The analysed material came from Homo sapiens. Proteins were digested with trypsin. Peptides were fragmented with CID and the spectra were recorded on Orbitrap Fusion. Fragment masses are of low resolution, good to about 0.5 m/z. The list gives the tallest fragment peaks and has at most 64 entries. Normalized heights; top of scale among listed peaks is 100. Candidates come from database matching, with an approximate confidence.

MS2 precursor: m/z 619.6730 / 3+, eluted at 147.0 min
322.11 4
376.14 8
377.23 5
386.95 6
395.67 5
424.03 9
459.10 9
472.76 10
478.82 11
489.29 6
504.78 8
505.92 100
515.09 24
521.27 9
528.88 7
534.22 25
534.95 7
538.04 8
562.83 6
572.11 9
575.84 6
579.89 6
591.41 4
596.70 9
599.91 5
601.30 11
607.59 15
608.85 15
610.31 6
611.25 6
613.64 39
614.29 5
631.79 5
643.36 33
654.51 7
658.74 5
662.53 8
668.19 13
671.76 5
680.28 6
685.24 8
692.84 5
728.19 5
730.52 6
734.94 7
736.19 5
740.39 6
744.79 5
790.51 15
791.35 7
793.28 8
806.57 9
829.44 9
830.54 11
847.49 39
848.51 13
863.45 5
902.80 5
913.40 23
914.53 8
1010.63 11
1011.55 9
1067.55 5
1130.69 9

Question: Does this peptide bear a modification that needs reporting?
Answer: Yes. Modification entry: a TMT 6/10/11-plex tag on the N-terminus.

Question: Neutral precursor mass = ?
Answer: In daltons, 1855.997, from (m/z − 1.00728) × 3.

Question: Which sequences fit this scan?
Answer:
1. [TMT6plex]-GIDQFGPPMIIHFR, 99%

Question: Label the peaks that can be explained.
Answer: y2 at 322.11, y3 at 459.10, b7++ at 472.76, y8++ at 505.92, b3 at 515.09, b8++ at 521.27, y9++ at 534.22, y4 at 572.11, y10++ at 607.59, prec-H2O+++ at 613.64, b4 or b10++ at 643.36, y11++ at 671.76, y5 at 685.24, b5 at 790.51, b5 M+1 at 791.35, b6-H2O at 829.44, b6 at 847.49, b6 M+1 at 848.51, y7 at 913.40, y7 M+1 at 914.53, y8 at 1010.63, y9 at 1067.55

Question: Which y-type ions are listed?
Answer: y2, y3, y4, y5, y7, y8, y9, y10 and y11.

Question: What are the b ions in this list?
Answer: b3, b5, b6, b7 and b8.

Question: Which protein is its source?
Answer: FERM domain-containing protein 6 (FRMD6, Q96NE9), residues 99 to 112.